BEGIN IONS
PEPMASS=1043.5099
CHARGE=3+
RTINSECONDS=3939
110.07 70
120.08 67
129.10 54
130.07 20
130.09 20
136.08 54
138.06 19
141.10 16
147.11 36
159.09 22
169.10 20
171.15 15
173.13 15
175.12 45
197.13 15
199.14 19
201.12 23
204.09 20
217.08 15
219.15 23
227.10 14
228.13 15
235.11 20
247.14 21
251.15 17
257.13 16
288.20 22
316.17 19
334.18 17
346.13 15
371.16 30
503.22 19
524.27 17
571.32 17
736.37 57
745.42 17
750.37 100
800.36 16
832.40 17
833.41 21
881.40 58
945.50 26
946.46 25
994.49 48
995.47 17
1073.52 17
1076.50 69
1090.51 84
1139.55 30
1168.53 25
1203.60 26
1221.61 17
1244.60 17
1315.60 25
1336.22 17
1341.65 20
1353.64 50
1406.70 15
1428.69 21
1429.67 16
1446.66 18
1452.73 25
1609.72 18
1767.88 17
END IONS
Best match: VVLHDGDPNEPASDYINANIIMPEFETK [90%]
PTMs: none; Error: +8.6 ppm; Share of listed intensity explained: 55%; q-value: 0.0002; Protein: Tyrosine-protein phosphatase non-receptor type (PTPN11, G1SLZ8); Observed mass: 3127.508 Da
Marked peaks: 750.37 y6 | 110.07 Imm-H | 1076.50 b10 | 120.08 Imm-F | 881.40 y7 | 736.37 b7 | 136.08 Imm-Y | 129.10 y1-H2O | 994.49 y8 | 147.11 y1 | 371.16 int PASD | 1139.55 y20-H2O++ | 1203.60 y10-H2O | 833.41 b8 | 130.09 y1-NH3 | 169.10 int PA | 503.22 int PEFE | 199.14 b2 | 1609.72 b15 | 1446.66 b14 | 1221.61 y10 | 1244.60 b12 | 251.15 int LH | 524.27 y4 | 141.10 int PA-CO | 228.13 int IN | 1406.70 y12 | 171.15 a2 | 227.10 int EP

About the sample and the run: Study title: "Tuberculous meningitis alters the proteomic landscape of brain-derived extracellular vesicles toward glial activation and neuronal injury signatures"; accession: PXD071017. Sample source (organism): Oryctolagus cuniculus. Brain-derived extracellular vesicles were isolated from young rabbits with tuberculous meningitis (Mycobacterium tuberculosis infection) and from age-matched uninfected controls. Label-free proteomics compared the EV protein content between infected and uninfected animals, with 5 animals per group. Recorded for this sample: material: brain-derived extracellular vesicles. The proteins underwent trypsin digestion. Mass spectrometer used: Orbitrap Exploris 240.